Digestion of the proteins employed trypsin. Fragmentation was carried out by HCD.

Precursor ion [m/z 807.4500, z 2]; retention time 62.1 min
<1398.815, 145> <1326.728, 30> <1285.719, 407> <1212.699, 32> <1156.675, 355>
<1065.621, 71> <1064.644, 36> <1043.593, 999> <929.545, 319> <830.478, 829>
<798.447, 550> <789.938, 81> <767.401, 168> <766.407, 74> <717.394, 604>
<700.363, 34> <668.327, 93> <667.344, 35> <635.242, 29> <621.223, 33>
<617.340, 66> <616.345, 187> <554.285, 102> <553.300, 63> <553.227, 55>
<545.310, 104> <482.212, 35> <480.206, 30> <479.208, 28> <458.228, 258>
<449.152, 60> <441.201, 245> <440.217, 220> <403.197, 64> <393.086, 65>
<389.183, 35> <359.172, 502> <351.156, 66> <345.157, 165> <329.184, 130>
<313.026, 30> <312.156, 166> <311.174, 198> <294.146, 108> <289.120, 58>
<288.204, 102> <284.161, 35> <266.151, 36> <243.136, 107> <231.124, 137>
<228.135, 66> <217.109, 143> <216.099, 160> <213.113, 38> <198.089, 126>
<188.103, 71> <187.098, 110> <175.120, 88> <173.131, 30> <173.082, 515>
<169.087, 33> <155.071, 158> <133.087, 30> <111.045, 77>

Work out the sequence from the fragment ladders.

The neutral mass is 1612.885 Da for the 2+ precursor at m/z 807.4500.

With water plus a proton (19.018) as the starting point, the y ladder from the C-terminus reads:
y1 175.120: +156.102 = R
y2 288.204: +113.084 = L/I
y4 545.310: +257.106 = a gap that could be A + W, or E + Q
y5 616.345: +71.035 = A
y6 717.394: +101.049 = T
y7 830.478: +113.084 = L/I
y8 929.545: +99.067 = V
y9 1043.593: +114.048 = N
y10 1156.675: +113.082 = L/I
y11 1285.719: +129.044 = E
y12 1398.815: +113.096 = L/I
From: last y ion; to: whole peptide (MH+); difference: 215.08 = a gap that could be N + T, or Q + S

In the b series, reading runs from the N-terminus and begins at a proton (1.007):
b2 216.099: +215.092 = a gap that could be N + T, or Q + S
b3 329.184: +113.085 = L/I
b4 458.228: +129.044 = E

These steps get as far as {215.092}LELNVLTA{257.106}LR, leaving the gaps open. Leu and Ile weigh the same, so both are written L.

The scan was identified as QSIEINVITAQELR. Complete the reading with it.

The gap of 215.092 is QS, calculated 215.091.
The gap of 257.106 is QE, calculated 257.101.
Total: 1612.878 Da calculated, 1612.885 Da from the precursor.

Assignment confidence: 99%
Peak identities: y1 175.120; y2 288.204; y4 545.310; y5 616.345; y6 717.394; y7 830.478; y8 929.545; y9 1043.593; y10 1156.675; y11 1285.719; y12 1398.815; b2 216.099; b3 329.184; b4 458.228; y6-NH3 700.363; b2-H2O 198.089; b3-H2O 311.174; b3-NH3 312.156; b4-H2O 440.217; b4-NH3 441.201; b5-H2O 553.300; b5-NH3 554.285; b6-H2O 667.344; b6-NH3 668.327; b7-H2O 766.407; b7-NH3 767.401; a2 188.103; precursor-H2O^2 798.447; IN internal 228.135; IE internal 243.136